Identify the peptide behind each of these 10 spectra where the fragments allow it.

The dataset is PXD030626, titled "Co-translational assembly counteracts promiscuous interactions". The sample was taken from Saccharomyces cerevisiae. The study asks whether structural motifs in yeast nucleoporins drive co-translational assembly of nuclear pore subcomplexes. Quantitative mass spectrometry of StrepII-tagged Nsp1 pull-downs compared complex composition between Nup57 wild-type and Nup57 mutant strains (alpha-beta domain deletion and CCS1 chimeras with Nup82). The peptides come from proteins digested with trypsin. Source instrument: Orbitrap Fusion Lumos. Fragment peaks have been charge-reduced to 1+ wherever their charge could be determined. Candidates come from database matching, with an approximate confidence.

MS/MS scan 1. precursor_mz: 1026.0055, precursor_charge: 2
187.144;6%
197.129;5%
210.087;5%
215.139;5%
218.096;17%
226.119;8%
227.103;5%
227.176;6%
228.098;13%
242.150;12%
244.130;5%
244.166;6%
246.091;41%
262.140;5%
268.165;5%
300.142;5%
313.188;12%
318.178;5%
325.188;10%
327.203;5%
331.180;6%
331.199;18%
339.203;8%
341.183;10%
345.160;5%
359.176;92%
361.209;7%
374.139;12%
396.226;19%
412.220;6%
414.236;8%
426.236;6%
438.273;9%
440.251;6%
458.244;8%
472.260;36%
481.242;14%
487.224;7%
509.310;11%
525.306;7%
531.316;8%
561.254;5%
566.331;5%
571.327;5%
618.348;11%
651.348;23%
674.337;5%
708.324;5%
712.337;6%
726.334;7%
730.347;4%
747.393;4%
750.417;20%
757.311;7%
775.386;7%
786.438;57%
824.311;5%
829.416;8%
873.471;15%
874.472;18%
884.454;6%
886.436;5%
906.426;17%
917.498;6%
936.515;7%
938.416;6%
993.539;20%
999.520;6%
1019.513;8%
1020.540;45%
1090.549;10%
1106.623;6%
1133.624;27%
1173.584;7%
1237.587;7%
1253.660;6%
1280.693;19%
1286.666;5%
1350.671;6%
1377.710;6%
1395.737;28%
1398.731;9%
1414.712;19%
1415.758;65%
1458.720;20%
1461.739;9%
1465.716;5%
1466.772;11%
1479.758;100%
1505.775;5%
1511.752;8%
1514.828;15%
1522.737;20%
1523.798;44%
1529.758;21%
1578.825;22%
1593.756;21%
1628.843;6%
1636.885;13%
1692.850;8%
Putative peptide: GSTIVAGDIM(ox)AIMTLDDPSK
Match confidence: strong
Lower-ranked matches: none found
Formula: C86H147N21O32S2
Precursor error: +0.1 ppm
From protein: Acetyl-CoA carboxylase (ACC1, Q00955)
Measured neutral mass: 2049.996 Da
Assignments: y15-CH4SO+ (1529.758), y15+ (1593.756), y14-CH4SO+ (1458.720), y3+ (331.199), y8+ (906.426), b3-H2O+ (228.098), y3-H2O+ (313.188), b4-H2O+ (341.183), y10+ (1090.549), y9+ (1019.513), y7+ (775.386), y11+ (1237.587), y11-CH4SO+ (1173.584), y12+ (1350.671), b5-H2O+ (440.251), y12-CH4SO+ (1286.666), y5+ (561.254), y6+ (674.337)

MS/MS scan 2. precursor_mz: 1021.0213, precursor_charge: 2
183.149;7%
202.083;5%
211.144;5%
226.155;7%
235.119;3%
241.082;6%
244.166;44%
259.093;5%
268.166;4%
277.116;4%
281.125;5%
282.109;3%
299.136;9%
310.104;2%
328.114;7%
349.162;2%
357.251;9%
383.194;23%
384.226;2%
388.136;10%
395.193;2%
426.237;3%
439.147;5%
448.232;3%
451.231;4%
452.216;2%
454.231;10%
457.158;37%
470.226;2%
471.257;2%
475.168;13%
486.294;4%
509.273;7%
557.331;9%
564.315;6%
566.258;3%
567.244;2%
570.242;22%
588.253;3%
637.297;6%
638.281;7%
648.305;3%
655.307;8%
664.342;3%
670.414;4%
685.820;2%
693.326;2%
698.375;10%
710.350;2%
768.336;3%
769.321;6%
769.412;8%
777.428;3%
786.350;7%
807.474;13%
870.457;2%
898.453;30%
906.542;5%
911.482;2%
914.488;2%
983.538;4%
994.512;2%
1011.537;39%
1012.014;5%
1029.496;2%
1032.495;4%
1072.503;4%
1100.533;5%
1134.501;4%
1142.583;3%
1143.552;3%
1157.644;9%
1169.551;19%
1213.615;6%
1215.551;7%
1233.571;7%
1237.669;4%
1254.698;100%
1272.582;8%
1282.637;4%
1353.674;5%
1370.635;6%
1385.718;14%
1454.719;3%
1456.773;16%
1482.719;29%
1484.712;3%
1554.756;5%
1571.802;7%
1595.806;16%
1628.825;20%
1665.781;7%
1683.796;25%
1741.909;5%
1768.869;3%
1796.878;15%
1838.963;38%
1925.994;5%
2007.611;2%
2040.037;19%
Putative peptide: NSPLGDAMPHNVHLAELPK at M+1
Match confidence: very strong
Lower-ranked matches: none found
Formula: C89H142N26O27S
From protein: Nucleolar protein NET1 (NET1, P47035)
Measured neutral mass: 2040.028 Da (M+1 peak)
Assignments: y11+ (1254.698), y2+ (244.166), y17+ (1838.963), b16+ (1683.796), int PLGD (383.194), y15+ (1628.825), prec+ (2040.037), y13+ (1456.773), b17+ (1796.878), y7+ (807.474), int PHNVHL (698.375), int PLGDA (454.231), y5+ (557.331), b3+ (299.136), y3+ (357.251), y10+ (1157.644), b7+ (655.307), y2-H2O+ (226.155), b8+ (786.350), b7-NH3+ (638.281), b12+ (1233.571), y14+ (1571.802), int PL-CO (183.149), b16-H2O+ (1665.781), b12-H2O+ (1215.551), b8-NH3+ (769.321), b7-H2O+ (637.297), b13+ (1370.635), y8+ (906.542), b15+ (1554.756), y18+ (1925.994), y16+ (1741.909), prec-NH3++ (1012.014), int PL (211.144), b3-H2O+ (281.125), b2+ (202.083), y4+ (486.294), b5-H2O+ (451.231), b11+ (1134.501), int PLG (268.166), y6+ (670.414), y11-NH3+ (1237.669), b6-H2O+ (566.258), int PHNV (448.232), b8-H2O+ (768.336), int PH (235.119), b3-NH3+ (282.109), int PHN (349.162), b4-NH3+ (395.193), b6-NH3+ (567.244), b13++ (685.820), b5-NH3+ (452.216)

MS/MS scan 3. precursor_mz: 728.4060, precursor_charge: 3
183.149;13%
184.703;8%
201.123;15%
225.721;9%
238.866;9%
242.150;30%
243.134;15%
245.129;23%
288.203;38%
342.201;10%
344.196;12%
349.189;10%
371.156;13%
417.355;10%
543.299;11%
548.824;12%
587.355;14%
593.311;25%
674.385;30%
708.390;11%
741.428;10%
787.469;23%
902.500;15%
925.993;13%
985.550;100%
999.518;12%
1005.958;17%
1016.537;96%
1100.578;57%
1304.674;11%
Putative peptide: VNNTLVILNSVNDLSALDLR
Match confidence: strong
Lower-ranked matches: none found
Formula: C94H163N27O32
Precursor error: +0.2 ppm
From protein: Nucleoporin NUP159 (NUP159, P40477)
Measured neutral mass: 2182.196 Da
Assignments: y18++ (985.550), y9+ (1016.537), y2+ (288.203), y6+ (674.385), y11-NH3++ (593.311), y7+ (787.469), y8+ (902.500), int LS (201.123), y5+ (587.355), y9-NH3+ (999.518), int LDL (342.201)

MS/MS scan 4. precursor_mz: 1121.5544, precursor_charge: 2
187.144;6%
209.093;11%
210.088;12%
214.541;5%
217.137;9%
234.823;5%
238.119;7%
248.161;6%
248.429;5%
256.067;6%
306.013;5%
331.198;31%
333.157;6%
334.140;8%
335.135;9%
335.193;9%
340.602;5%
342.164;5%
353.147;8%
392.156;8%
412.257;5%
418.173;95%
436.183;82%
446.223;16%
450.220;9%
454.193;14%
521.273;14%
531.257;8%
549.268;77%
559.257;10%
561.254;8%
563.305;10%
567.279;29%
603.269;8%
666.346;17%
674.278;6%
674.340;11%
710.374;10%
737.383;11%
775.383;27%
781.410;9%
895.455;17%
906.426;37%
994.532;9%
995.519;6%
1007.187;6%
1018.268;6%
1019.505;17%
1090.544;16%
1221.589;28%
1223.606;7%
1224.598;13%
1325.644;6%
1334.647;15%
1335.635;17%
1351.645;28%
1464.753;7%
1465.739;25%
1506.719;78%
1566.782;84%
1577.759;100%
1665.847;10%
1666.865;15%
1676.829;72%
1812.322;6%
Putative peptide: LMNAFVTIQN(deam)DVNAFIDSTK
Match confidence: weak
Lower-ranked matches: LMNAFVTIQ(deam)NDVNAFIDSTK [very weak]
Measured neutral mass: 2241.094 Da
Assignments for the leading candidate: y14+ (1566.782), y14-NH3++ (775.383), y13+ (1465.739), y8+ (895.455), y15+ (1665.847), y5+ (563.305), y6+ (710.374), a2+ (217.137), y7+ (781.410), y3+ (335.193), y4+ (450.220), y9+ (994.532), int NAF (333.157), y2+ (248.161)

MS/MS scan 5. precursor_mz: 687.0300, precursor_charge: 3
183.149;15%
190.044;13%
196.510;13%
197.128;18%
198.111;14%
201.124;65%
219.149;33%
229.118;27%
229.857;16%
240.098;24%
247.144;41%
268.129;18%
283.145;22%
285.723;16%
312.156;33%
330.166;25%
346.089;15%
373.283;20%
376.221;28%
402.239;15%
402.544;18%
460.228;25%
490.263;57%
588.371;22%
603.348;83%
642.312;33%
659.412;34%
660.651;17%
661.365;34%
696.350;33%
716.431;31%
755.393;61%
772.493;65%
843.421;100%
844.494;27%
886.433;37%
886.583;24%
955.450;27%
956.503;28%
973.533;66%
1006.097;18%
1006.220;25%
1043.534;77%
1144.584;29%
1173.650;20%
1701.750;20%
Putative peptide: (fo)-KEENILMSIEQLLNGATK
Match confidence: strong
Lower-ranked matches: none found
Formula: C88H151N23O31S
Precursor error: +0.7 ppm
From protein: Nucleoporin NIC96 (NIC96, P34077)
Measured neutral mass: 2058.068 Da
Assignments: y6+ (603.348), y9+ (973.533), b6+ (755.393), y5+ (490.263), b7+ (886.433), int SIE-H2O (312.156), b5+ (642.312), y7+ (716.431), y9-NH3+ (956.503), y4+ (376.221), b8-H2O+ (955.450), y8+ (844.494), int SIE (330.166), y11+ (1173.650), b2-H2O+ (268.129)

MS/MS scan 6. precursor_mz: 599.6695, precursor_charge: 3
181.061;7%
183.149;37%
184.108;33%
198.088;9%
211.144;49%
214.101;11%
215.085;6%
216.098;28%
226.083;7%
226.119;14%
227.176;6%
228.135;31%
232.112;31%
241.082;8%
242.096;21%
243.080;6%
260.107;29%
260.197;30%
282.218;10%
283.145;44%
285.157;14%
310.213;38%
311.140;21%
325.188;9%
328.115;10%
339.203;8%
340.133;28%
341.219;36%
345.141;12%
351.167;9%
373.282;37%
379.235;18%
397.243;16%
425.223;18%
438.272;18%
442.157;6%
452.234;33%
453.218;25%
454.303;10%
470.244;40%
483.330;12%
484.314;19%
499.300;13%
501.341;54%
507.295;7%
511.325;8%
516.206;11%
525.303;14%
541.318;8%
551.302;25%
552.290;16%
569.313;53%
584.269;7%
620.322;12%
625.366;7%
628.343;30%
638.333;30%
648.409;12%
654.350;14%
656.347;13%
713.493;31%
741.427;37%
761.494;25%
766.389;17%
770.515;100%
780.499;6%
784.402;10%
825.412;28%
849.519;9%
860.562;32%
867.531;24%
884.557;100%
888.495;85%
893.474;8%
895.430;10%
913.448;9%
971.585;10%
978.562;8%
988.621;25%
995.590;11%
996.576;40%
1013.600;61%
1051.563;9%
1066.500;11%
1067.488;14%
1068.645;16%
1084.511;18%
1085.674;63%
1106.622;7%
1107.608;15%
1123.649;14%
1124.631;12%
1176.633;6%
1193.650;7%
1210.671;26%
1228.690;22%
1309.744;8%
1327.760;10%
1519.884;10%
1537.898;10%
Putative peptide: QMPLVSQENGIVQLLK
Match confidence: very strong
Lower-ranked matches: none found
Formula: C79H137N21O24S
Precursor error: +0.0 ppm
From protein: Acetyl-CoA carboxylase (ACC1, Q00955)
Measured neutral mass: 1795.987 Da
Assignments: y8+ (884.557), y7+ (770.515), y9+ (1013.600), y4+ (501.341), b5+ (569.313), int PL (211.144), y9-NH3+ (996.576), b4+ (470.244), int PLV (310.213), int PL-CO (183.149), y3+ (373.282), int IVQ (341.219), b4-H2O+ (452.234), int VQ (228.135), a2+ (232.112), y6+ (713.493), b6-H2O+ (638.333), y2+ (260.197), b2+ (260.107), int SQ (216.098), b3-NH3+ (340.133), y11-H2O+ (1210.671), b5-H2O+ (551.302), b4-NH3+ (453.218), y8-NH3+ (867.531), y11+ (1228.690), b2-H2O+ (242.096), y4-NH3+ (484.314), b10+ (1084.511), b7-H2O+ (766.389), int PLVS (397.243), b5-NH3+ (552.290), int NGI (285.157), b10-NH3+ (1067.488), int PLVSQE (654.350), int PLVSQ (525.303), y10-H2O+ (1123.649), b6+ (656.347), y10-NH3+ (1124.631), int SQE (345.141), y4-H2O+ (483.330), b10-H2O+ (1066.500), y9-H2O+ (995.590), y12+ (1327.760), b7+ (784.402), int IVQL (454.303), y14-H2O+ (1519.884), b8-H2O+ (895.430), y14+ (1537.898), b8+ (913.448), int SQ-H2O (198.088), a5+ (541.318), y12-H2O+ (1309.744), b2-NH3+ (243.080), int LL (227.176)

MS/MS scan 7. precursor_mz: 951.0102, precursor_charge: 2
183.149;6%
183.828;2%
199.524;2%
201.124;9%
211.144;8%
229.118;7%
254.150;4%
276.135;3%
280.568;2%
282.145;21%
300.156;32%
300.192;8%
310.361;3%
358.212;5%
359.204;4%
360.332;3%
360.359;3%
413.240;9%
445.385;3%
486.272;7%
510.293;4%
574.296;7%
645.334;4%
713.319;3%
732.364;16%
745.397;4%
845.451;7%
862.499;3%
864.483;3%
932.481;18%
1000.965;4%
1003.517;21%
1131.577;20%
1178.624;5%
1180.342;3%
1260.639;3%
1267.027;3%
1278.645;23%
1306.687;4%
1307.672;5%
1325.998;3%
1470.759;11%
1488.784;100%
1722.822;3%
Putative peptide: (fo)-LSALPIFQASLSASQSPR
Match confidence: moderate
Lower-ranked matches: none found
Measured neutral mass: 1900.006 Da
Assignments: y14+ (1488.784), b3+ (300.156), y12+ (1278.645), b3-H2O+ (282.145), y10+ (1003.517), y11+ (1131.577), y9+ (932.481), y7+ (732.364), b4+ (413.240), a2+ (201.124), int LP (211.144), y8+ (845.451), int PIFQ (486.272), y5+ (574.296), b2+ (229.118), int LP-CO (183.149), int PIF (358.212), y6+ (645.334), y3+ (359.204), b5+ (510.293), y12-H2O+ (1260.639), int FQ (276.135)

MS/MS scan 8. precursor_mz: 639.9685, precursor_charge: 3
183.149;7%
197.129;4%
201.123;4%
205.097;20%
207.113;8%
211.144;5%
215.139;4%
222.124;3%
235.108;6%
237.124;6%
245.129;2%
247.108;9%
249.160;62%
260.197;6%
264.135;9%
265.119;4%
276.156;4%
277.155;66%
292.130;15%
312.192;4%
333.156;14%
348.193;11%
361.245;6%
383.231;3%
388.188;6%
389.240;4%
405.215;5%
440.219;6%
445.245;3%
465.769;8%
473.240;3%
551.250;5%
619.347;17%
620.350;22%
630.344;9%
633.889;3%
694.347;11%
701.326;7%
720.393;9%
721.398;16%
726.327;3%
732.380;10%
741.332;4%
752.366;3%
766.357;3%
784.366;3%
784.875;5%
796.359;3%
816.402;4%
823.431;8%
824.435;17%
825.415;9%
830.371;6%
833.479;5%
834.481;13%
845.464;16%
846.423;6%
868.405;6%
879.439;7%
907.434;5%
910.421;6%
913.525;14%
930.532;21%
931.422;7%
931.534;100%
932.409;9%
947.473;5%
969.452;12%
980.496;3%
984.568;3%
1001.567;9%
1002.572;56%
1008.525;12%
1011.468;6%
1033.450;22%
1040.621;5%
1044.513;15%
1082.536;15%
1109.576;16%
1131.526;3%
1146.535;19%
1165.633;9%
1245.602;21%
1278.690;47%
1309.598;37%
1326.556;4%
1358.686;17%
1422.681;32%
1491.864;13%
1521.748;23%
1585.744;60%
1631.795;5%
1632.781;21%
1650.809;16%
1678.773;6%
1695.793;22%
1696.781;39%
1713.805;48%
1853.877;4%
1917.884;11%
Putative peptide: GFQYLYLTSEGM(ox)ETLK with a sodium ion in place of a proton (+21.982 Da); the site is not settled
Match confidence: strong
Lower-ranked matches: none found
From protein: Acetyl-CoA carboxylase (ACC1, Q00955)
Measured neutral mass: 1916.884 Da
Assignments: y13+ (1585.744), y14+ (1713.805), y14-NH3+ (1696.781), y11+ (1309.598), y12+ (1422.681), y13-CH4SO+ (1521.748), y14-H2O+ (1695.793), y9+ (1033.450), y11-CH4SO+ (1245.602), b2+ (205.097), y10+ (1146.535), y12-CH4SO+ (1358.686), y10-CH4SO+ (1082.536), b3+ (333.156), y9-CH4SO+ (969.452), prec+ (1917.884), y6+ (694.347), y6-CH4SO+ (630.344), y8+ (932.409), y3+ (361.245), int YLY (440.219), y2+ (260.197), y8-CH4SO+ (868.405), int QYL (405.215), y13-H2O++ isotope (784.875), y13-H2O++ (784.366)

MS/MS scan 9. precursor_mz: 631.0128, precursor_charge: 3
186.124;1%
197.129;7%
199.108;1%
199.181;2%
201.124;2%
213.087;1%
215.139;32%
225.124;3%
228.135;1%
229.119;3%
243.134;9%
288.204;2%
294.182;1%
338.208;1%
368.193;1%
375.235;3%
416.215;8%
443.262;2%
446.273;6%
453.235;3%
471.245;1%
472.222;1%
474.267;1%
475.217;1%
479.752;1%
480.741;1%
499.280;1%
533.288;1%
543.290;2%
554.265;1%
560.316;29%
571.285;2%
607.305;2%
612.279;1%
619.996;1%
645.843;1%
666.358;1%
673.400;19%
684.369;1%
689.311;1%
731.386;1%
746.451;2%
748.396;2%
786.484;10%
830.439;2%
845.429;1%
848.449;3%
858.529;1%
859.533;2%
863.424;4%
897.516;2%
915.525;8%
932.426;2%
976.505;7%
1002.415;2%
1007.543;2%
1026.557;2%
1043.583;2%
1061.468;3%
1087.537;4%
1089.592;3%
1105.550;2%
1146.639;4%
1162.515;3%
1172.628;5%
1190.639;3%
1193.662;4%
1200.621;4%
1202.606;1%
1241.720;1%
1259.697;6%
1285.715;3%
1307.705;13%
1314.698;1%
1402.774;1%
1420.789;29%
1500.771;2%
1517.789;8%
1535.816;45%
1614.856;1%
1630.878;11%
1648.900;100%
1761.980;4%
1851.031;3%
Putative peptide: unassigned
Measured neutral mass: 1890.017 Da

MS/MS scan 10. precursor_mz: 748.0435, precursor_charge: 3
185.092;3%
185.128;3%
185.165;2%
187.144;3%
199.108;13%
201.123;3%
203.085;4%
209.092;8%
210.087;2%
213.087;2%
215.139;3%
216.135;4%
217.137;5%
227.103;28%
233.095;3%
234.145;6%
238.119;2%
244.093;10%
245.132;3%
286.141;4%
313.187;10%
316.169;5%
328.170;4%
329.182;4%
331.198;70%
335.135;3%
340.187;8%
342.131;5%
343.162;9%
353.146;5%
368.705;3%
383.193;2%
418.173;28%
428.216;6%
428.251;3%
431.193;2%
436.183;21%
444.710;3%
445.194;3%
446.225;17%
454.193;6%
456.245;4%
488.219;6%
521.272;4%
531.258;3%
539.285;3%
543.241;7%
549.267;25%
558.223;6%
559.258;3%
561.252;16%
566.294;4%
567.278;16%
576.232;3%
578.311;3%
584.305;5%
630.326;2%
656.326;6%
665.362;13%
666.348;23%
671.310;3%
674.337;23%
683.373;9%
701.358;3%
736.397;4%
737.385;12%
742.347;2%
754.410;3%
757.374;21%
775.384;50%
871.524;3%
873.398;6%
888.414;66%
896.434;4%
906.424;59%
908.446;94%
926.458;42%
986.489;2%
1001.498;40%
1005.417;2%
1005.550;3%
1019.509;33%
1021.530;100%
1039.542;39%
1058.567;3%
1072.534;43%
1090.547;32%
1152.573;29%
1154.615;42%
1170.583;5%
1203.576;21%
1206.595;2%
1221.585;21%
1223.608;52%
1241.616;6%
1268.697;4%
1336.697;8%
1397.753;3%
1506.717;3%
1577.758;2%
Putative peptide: no reliable match
Measured neutral mass: 2241.109 Da